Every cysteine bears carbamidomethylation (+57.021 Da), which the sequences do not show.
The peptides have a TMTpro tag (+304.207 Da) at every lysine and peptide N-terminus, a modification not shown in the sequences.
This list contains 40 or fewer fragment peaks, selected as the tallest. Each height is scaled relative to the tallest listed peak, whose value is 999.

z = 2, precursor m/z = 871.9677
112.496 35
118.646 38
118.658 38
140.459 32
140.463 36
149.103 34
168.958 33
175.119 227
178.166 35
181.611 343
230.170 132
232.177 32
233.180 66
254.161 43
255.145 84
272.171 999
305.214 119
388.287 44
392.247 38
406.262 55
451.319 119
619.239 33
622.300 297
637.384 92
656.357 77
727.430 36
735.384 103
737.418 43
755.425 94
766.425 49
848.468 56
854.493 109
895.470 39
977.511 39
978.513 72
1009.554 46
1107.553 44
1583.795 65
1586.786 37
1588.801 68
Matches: {"SDDILEEGEK": 0.99}
Modifications: only the fixed ones
Chemical formula: C62[13C]14H125N13[15N]4O28
Error: -1.3 ppm
Explained intensity: 24%
Bond coverage: 7 of 9
Protein: tRNA (guanine(27)-N(2))-dimethyltransferase (TRMT1L, Q7Z2T5)
Protein's organism: Homo sapiens
Peak annotations: 451.319 -> y(1) | 637.384 -> y(3) | 766.425 -> y(4) | 895.470 -> y(5) | 392.247 -> b(1) | 622.300 -> b(3) | 735.384 -> b(4) | 848.468 -> b(5) | 977.511 -> b(6) | 305.214 -> cleaved tag

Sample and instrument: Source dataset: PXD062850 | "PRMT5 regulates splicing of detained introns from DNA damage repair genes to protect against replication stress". The biological source of the sample is Homo sapiens. The enzyme used for digestion was trypsin. Fragmentation was carried out by HCD, with Orbitrap Eclipse as the instrument.